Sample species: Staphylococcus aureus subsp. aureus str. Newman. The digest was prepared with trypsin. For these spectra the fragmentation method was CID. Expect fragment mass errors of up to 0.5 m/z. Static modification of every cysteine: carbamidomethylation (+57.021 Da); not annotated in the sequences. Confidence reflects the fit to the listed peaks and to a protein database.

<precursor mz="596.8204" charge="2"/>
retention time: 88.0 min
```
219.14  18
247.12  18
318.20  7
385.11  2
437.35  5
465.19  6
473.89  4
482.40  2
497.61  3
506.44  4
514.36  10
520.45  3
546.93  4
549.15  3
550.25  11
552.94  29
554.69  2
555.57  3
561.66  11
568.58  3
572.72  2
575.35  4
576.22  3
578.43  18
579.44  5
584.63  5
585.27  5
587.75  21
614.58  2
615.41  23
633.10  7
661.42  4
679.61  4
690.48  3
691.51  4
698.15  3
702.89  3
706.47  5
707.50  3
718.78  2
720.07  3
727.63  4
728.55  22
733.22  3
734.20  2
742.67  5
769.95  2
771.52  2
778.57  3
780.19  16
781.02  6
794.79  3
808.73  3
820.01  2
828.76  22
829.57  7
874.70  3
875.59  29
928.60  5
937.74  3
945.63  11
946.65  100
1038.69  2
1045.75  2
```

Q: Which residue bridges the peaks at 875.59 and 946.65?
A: It works out to 71.06, which fits alanine (A) (residue mass 71.04).

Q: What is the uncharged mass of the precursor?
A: 1191.626 Da, i.e. (m/z − 1.00728) × 2.

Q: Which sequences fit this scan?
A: FVAFLTEETK(+8) 99%

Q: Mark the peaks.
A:
- 514.36: y4
- 615.41: y5
- 728.55: y6
- 875.59: y7
- 946.65: y8
- 1045.75: y9
- 247.12: b2
- 318.20: b3
- 578.43: b5
- 679.61: b6
- 937.74: b8
- 1038.69: b9
- 928.60: y8-H2O
- 661.42: b6-H2O
- 219.14: a2
- 437.35: a4
- 587.75: prec-H2O²⁺
- 579.44: b5 iso1

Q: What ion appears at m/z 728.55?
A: m/z 728.55, ion y6, the last 6 residues (LTEETK), charge 1+.